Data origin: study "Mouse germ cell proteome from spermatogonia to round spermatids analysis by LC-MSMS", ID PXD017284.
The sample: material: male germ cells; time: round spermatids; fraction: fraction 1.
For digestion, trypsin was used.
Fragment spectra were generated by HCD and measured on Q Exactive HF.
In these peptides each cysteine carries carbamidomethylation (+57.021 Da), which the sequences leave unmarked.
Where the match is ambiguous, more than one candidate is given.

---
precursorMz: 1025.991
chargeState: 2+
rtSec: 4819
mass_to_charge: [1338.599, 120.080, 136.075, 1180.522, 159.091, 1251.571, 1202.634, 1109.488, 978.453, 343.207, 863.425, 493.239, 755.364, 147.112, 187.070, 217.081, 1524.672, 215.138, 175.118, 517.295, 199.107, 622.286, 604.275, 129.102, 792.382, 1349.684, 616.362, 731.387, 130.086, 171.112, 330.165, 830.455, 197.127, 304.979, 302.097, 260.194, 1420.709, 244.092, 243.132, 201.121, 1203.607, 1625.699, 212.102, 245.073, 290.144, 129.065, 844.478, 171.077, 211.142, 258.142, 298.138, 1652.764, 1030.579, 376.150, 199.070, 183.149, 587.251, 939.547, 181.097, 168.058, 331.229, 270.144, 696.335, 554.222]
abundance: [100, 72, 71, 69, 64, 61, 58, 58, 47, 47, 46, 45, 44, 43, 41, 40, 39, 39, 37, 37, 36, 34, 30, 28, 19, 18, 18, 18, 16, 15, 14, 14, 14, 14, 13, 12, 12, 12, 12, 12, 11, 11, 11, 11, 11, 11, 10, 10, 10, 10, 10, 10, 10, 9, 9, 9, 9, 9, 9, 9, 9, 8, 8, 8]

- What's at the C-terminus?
  K, that is, lysine.

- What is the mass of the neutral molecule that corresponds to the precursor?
  First m/z − 1.00728, then × 2: 2049.967 Da.

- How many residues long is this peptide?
  It contains 20 residues.

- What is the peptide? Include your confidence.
  ELGEDSAFGN[Deamidated]SLVDVGEALK (very likely)

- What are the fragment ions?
  120.080 imm. F
129.102 y1-18
130.086 y1-17
147.112 y1
215.138 a2
243.132 b2
260.194 y2
302.097 int. GED
331.229 y3
517.295 y5
616.362 y6
731.387 y7
830.455 y8
1030.579 y10
1349.684 y13
1420.709 y14

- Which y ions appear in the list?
  y1, y2, y3, y5, y6, y7, y8, y10, y13 and y14.

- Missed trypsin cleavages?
  Zero.

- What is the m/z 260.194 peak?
  The peak at m/z 260.194 is assigned to y2, which represents the last 2 residues (LK), charge 1+.

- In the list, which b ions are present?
  b2.